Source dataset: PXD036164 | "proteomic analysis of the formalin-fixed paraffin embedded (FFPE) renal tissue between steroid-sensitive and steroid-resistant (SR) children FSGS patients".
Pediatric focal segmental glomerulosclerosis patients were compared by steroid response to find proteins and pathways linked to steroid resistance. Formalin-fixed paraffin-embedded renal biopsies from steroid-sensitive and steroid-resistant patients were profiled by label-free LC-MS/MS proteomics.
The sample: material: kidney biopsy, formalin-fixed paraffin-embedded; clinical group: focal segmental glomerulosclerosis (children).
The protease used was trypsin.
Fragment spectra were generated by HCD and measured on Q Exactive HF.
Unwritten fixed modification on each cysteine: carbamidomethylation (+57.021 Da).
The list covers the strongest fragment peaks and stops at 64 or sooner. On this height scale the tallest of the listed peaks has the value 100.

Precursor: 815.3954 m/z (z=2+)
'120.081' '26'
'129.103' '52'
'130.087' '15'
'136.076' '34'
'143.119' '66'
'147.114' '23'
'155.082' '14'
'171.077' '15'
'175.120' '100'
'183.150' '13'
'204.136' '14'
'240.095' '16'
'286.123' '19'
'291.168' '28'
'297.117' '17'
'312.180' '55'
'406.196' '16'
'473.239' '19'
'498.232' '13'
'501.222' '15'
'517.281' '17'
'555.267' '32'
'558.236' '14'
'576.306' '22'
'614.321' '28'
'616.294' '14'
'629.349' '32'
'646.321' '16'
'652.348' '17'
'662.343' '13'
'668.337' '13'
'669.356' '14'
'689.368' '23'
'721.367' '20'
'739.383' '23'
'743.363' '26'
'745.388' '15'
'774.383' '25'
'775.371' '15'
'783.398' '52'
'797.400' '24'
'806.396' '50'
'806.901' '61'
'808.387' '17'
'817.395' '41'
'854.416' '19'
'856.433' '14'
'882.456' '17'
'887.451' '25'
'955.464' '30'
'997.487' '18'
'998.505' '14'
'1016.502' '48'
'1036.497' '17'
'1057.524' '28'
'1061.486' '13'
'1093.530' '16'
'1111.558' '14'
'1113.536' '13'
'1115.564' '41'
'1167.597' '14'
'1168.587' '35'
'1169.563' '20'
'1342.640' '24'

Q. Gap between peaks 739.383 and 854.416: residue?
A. With a residue mass of 115.027, aspartate (D) matches the gap of 115.033.

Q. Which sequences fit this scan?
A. EQGFGGVTDAIGADHR (0.99)

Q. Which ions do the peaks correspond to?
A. imm. F = 120.081, y1 = 175.120, b2-18 = 240.095, b3-18 = 297.117, y2 = 312.180, y5 = 555.267, b6-18 = 558.236, y7-18 = 721.367, y7 = 739.383, precursor-18(2+) = 806.396, precursor-18(2+)+i = 806.901, y8 = 854.416, y9 = 955.464, y11-18 = 1093.530, y11 = 1111.558, y12 = 1168.587